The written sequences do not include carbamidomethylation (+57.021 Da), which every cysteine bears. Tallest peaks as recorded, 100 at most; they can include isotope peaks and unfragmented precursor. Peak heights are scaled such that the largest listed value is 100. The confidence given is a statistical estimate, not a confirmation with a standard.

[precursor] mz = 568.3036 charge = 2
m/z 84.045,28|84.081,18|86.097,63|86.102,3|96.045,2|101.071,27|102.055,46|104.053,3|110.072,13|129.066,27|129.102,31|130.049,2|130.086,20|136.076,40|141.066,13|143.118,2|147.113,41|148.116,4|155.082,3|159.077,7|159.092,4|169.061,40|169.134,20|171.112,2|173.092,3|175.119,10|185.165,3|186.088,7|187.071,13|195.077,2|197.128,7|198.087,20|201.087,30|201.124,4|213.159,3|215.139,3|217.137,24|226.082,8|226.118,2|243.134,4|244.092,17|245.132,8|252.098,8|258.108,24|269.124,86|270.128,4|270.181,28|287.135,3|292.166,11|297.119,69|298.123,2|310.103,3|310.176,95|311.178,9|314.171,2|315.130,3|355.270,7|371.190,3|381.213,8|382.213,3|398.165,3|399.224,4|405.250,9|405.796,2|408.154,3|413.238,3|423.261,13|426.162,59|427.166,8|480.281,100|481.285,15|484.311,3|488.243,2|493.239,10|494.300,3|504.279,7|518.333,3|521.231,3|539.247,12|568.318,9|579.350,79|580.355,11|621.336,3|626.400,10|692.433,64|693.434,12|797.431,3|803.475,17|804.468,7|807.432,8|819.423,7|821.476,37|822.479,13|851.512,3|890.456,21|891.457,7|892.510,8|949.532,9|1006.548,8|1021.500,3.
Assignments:
147.113: y1 +K
310.176: y2 +Y
423.261: y3 +L
480.281: y4 +G
579.350: y5 +V
692.433: y6 +L
821.476: y7 +E
892.510: y8 +A
949.532: y9 +G
1006.548: y10 +G
187.071: b2 +EG
244.092: b3 +G
315.130: b4 +A
129.102: y1-H2O
130.086: y1-NH3
292.166: y2-H2O
405.250: y3-H2O
169.061: b2-H2O
226.082: b3-H2O
297.119: b4-H2O
426.162: b5-H2O
539.247: b6-H2O
102.055: a1
159.077: a2
287.135: a4
101.071: internal GA-CO
129.066: internal GA
143.118: internal GL-CO
171.112: internal GL
173.092: internal AE-CO
185.165: internal LV-CO
186.088: internal GGA
201.087: internal AE
213.159: internal LV
215.139: internal EL-CO
243.134: internal EL
258.108: internal GAE
270.181: internal LVG
314.171: internal AEL
371.190: internal GAEL
399.224: internal ELVG
413.238: internal AELV
84.045: Imm-E-H2O
84.081: Imm-K-NH3
86.097: Imm-L/I
136.076: Imm-Y
148.116: y1 M+1
298.123: b4-H2O M+1
311.178: y2 M+1
427.166: b5-H2O M+1
481.285: y4 M+1
580.355: y5 M+1
693.434: y6 M+1
822.479: y7 M+1
Putative IDs:
- EGGAELVGLYK (0.99)
Modifications: none; Theoretical neutral mass: 1134.5921 Da; Error: +0.5 ppm; Explained intensity: 75%; Backbone bonds with an ion: 10 of 10; Order taken from the database: none
Probable second peptide in the scan: IMASLDISER (2+, m/z 567.79): y1 175.119, b2 245.132, y4 504.279, y7 819.423, y8 890.456, y9 1021.500

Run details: Organism of origin: Myxococcus xanthus DK 1622. The sample: strain: DK1622 derivative. Proteins were subjected to digestion with trypsin. For these measurements the instrument was Q Exactive.